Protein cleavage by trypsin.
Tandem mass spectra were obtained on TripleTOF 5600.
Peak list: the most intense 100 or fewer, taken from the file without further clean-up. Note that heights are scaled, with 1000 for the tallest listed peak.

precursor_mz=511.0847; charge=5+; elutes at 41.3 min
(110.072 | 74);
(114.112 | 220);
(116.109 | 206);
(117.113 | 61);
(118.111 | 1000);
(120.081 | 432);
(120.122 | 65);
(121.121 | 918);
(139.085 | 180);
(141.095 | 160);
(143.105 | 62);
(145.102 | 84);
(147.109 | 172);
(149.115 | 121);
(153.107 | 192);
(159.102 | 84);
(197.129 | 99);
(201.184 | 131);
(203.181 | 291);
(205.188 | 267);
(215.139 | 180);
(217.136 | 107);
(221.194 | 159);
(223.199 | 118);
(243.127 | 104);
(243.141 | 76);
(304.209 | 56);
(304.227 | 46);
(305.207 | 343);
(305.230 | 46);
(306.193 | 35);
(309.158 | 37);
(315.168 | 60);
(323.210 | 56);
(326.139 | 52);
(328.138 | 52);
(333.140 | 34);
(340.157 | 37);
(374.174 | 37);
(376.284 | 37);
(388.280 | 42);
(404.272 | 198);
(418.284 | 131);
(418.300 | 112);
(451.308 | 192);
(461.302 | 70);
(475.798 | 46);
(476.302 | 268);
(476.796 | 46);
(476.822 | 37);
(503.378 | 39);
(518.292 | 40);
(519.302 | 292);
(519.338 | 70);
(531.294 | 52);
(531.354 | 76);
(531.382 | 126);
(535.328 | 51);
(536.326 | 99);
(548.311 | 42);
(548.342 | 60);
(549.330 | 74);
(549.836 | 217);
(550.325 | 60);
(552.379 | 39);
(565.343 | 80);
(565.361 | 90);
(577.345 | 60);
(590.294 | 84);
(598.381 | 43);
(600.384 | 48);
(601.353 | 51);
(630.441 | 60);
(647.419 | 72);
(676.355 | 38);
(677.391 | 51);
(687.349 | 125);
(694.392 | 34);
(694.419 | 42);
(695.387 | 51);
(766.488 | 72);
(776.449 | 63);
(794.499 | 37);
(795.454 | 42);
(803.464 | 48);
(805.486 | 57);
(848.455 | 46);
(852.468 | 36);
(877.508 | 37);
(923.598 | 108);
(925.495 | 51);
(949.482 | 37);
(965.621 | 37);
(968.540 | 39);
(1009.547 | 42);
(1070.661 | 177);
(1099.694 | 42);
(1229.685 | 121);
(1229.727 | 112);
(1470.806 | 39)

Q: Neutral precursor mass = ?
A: That works out to 2550.387 Da: (m/z − 1.00728) × 5.

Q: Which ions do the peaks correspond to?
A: 451.308 [y1+ +K(itraq8)]; 565.361 [y2+ +N]; 694.392 [y3+ +E]; 795.454 [y4+ +T]; 852.468 [y5+ +G]; 404.272 [b1+ +(itraq8)-V]; 519.302 [b2+ +D]; 476.302 [b3++ +K(itraq8)]; 549.836 [b4++ +F]; 1229.727 [b5+ +M]; 548.342 [y2-NH3+]; 949.482 [y6-H2O+]; 376.284 [a1+]; 923.598 [a3+]; 114.112 [reporter]; 116.109 [reporter]; 117.113 [reporter]; 118.111 [reporter]; 120.122 [reporter]; 121.121 [reporter]

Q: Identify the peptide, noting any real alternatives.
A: (itraq8)-VDK(itraq8)FMIELDGTENK(itraq8) (high, 99%)

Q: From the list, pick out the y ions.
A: y1, y2, y3, y4 and y5.

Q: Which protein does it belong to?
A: Beta-enolase (ENO3, A0ABI7ZTA7), residues 96 to 109.